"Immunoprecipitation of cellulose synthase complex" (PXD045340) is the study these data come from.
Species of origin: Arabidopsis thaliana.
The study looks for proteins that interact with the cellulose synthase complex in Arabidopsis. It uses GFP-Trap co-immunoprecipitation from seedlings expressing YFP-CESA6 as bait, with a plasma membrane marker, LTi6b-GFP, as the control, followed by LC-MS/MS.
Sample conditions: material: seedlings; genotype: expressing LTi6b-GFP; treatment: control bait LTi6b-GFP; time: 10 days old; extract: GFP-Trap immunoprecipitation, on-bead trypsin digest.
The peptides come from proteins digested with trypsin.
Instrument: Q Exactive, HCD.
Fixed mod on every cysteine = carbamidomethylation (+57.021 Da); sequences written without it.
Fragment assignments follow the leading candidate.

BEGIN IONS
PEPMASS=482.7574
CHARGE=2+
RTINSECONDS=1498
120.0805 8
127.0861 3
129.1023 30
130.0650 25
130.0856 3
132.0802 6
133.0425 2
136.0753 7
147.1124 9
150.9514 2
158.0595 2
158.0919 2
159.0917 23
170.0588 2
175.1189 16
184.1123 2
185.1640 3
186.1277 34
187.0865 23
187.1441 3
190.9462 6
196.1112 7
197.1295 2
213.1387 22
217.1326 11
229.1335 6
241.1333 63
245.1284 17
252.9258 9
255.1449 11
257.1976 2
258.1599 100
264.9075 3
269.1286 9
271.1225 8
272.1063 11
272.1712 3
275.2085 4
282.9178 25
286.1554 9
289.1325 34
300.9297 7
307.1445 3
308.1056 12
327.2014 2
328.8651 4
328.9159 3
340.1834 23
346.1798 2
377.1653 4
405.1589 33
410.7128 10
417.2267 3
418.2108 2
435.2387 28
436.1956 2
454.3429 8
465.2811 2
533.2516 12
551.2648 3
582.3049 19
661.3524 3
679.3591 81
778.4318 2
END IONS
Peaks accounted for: {"147.1124": "y1+ +K", "275.2085": "y2+ +K", "435.2387": "y3+ +C", "582.3049": "y4+ +F", "679.3591": "y5+ +P", "340.1834": "y5++", "778.4318": "y6+ +V", "286.1554": "b2+ +WV", "129.1023": "y1-H2O+", "130.0856": "y1-NH3+", "257.1976": "y2-H2O+", "417.2267": "y3-H2O+", "418.2108": "y3-NH3+", "258.1599": "a2+", "405.1589": "int PFC", "533.2516": "int PFCK", "120.0805": "imm(F)", "133.0425": "imm(C(cam))", "159.0917": "imm(W)"}
Candidates:
1. WVPFCKK - 0.99
PTMs: only the fixed ones
Mass error: +0.2 ppm
Backbone bonds with an ion: 6 of 6
Observed mass: 963.500 Da